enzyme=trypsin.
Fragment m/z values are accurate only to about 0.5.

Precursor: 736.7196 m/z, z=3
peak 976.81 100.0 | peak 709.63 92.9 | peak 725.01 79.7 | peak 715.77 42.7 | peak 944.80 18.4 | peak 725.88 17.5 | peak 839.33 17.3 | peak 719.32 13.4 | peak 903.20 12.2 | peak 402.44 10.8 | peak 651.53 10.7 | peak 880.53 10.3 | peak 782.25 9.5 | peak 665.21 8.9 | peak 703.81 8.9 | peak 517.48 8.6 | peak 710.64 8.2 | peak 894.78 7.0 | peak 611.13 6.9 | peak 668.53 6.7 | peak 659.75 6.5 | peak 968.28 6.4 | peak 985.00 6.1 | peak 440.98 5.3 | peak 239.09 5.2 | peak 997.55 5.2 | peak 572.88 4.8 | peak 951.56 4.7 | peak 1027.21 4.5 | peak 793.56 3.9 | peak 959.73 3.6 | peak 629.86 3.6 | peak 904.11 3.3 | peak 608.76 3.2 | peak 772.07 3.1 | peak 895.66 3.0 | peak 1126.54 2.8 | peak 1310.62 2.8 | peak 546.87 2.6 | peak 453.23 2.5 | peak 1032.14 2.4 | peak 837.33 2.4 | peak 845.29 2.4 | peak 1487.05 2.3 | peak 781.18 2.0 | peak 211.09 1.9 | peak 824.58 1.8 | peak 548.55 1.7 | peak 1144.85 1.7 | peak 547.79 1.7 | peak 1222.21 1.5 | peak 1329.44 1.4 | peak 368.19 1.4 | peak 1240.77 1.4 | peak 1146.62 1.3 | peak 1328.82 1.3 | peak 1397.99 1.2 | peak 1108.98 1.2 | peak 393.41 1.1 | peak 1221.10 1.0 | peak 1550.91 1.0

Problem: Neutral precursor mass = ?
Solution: Neutral mass = 3 × (m/z − 1.00728) = 2207.137 Da.

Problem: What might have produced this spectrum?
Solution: {"(+42.01)-LTM(+15.99)QNLNDRLASYLDKVR": "good"}

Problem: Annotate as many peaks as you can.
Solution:
402.44,y3
517.48,y4
793.56,y6
880.53,y7
440.98,y7 2+
951.56,y8
611.13,y10 2+
668.53,y11 2+
725.01,y12 2+
782.25,y13 2+
839.33,y14 2+
903.20,y15 2+
976.81,y16 2+
651.53,y16 3+
1027.21,y17 2+
572.88,b9 2+
1328.82,b11
665.21,b11 2+